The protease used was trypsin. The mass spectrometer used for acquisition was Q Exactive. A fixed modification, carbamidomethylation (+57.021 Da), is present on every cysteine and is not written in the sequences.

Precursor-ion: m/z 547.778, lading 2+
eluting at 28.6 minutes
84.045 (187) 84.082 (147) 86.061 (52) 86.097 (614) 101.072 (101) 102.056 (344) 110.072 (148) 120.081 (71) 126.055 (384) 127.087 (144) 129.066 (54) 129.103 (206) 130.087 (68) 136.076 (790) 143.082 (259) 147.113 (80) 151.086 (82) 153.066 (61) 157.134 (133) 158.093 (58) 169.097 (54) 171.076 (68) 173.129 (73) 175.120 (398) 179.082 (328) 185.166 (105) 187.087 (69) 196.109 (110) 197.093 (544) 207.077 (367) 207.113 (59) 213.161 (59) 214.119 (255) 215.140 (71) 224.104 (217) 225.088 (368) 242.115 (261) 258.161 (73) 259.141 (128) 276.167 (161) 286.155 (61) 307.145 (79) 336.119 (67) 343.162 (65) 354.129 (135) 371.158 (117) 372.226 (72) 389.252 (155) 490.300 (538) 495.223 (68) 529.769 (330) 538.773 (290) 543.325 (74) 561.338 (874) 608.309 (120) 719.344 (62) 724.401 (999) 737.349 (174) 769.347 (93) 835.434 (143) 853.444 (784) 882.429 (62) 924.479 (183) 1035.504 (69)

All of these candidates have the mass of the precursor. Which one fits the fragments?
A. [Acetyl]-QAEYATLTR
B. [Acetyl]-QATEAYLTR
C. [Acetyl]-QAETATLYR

A, [Acetyl]-QAEYATLTR. Matched b and y ions stand at 11 for A, 8 for B and 7 for C.

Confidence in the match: strong, 85%
Peak annotations:
ion	m/z
imm. E-18	84.05
imm. L/I	86.10
imm. Q	101.07
imm. E	102.06
imm. Y	136.08
a1	143.08
y1-17	158.09
b1	171.08
y1	175.12
a2	214.12
internal TL	215.14
b2-18	224.10
b2-17	225.09
b2	242.12
y2-17	259.14
y2	276.17
a3	343.16
b3-17	354.13
b3	371.16
y3-17	372.23
y3	389.25
y4	490.30
prec-18^2	538.77
y5-18	543.33
y5	561.34
y6	724.40
y7-18	835.43
y7	853.44
y8	924.48